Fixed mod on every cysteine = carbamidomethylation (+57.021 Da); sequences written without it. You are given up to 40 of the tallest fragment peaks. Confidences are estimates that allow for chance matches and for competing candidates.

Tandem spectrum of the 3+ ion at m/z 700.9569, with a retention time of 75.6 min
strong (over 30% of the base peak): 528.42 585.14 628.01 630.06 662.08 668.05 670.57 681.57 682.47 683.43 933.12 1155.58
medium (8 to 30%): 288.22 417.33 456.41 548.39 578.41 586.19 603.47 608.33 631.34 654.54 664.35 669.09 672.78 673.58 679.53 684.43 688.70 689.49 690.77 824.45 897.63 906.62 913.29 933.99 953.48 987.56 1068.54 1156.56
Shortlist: no reliable match

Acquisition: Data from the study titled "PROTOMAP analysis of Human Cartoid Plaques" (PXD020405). The biological material was derived from Homo sapiens. Experimental condition: material: carotid atherosclerotic plaque tissue; clinical group: carotid atherosclerosis; method: SDS-PAGE in-gel tryptic digest, label-free LC-MS/MS; fraction: gel band 8. The peptides result from digestion with trypsin. Peptides were fragmented with CID. Fragment m/z values are accurate only to about 0.5.